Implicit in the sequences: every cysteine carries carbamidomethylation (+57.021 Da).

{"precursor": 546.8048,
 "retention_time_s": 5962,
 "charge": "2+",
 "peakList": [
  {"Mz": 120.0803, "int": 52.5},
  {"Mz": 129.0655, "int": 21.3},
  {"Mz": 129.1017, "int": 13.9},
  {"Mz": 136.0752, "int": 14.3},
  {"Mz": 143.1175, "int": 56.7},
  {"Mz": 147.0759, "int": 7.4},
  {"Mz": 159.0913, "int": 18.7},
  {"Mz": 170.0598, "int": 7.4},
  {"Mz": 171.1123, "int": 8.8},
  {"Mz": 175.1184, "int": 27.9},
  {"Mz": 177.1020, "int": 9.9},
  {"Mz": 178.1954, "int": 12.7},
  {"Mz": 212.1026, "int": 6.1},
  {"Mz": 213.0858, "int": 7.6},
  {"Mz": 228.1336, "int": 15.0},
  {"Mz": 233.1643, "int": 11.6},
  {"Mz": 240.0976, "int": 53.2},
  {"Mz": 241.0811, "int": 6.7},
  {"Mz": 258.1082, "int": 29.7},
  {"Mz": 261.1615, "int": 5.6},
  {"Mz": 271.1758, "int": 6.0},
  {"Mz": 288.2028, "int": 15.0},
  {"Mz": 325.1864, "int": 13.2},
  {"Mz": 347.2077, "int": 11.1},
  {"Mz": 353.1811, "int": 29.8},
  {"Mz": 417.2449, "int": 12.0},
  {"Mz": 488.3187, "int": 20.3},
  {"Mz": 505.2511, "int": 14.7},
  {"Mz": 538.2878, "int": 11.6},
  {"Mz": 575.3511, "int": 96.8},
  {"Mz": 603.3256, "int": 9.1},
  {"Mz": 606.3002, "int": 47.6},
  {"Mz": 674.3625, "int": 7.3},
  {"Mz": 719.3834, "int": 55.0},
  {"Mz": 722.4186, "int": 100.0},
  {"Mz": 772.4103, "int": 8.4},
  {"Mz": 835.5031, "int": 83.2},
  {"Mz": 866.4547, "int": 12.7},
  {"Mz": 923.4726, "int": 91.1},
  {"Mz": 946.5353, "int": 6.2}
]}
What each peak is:
120.0803 → imm. F
175.1184 → y1
233.1643 → internal-LF-CO
240.0976 → b2-H2O
241.0811 → b2-NH3
258.1082 → b2
261.1615 → internal-LF
271.1758 → y2-NH3
288.2028 → y2
353.1811 → b3-H2O
488.3187 → y4
538.2878 → parent-NH3++
575.3511 → y5
722.4186 → y6
835.5031 → y7
946.5353 → y8-NH3
Sequence: EQLFSSLLR [confident]
Modifications: none
Taxon: Homo sapiens
Precursor neutral mass: 1091.595 Da
Order not fixed by the main ion series: E1-Q2, S6-L7
Likely interfering peptide: GIGFLTSGWR [z=2] - b2 171.1123, b3 228.1336, y4 505.2511, y5 606.3002, y6 719.3834, y7 866.4547, y8 923.4726

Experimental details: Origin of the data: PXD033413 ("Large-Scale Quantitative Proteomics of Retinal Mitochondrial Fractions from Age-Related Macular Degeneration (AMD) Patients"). Taxon: Homo sapiens. Sample details: material: retinal pigment epithelium, organelle-enriched fraction; clinical group: early AMD (Minnesota Grading System stage 2). Protease for the digest: trypsin. Mass spectrometer: Orbitrap Fusion Lumos.